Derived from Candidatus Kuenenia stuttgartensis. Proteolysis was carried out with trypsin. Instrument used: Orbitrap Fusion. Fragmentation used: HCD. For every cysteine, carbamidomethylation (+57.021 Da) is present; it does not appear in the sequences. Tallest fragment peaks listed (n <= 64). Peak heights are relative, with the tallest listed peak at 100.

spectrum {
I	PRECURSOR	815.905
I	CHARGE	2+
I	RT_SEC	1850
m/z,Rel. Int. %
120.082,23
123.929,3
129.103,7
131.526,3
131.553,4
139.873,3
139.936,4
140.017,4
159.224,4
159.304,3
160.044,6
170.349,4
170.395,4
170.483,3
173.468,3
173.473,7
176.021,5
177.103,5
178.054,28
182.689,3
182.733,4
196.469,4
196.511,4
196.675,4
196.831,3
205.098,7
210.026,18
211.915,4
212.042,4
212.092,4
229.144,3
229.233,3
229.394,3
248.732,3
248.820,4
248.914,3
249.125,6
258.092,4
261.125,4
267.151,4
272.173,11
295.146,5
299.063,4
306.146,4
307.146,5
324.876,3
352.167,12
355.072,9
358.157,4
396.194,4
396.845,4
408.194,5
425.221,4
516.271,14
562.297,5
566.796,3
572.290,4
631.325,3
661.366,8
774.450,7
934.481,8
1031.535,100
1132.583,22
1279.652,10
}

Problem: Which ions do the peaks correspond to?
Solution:
| m/z | ion |
|---|---|
| 562.297 | y5+ |
| 661.366 | y6+ +V |
| 774.450 | y7+ +I |
| 934.481 | y8+ +C |
| 1031.535 | y9+ +P |
| 516.271 | y9++ |
| 1132.583 | y10+ +T |
| 566.796 | y10++ |
| 1279.652 | y11+ +F |
| 205.098 | b2+ +GF |
| 352.167 | b3+ +F |
| 631.325 | y11-H2O++ |
| 177.103 | a2+ |
| 249.125 | FT internal |
| 258.092 | PC internal |
| 267.151 | FF-CO internal |
| 295.146 | FF internal |
| 396.194 | FFT internal |
| 120.082 | imm(F) |

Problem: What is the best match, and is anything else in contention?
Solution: GFFFTPCIVTNATR
Estimated probability: 99%
Also possible: n/a

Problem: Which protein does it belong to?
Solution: Similar to succinate-semialdehyde dehydrogenase [NADP+] (gabD, Q1Q6T5, Kuenenia stuttgartiensis), residues 338 to 351.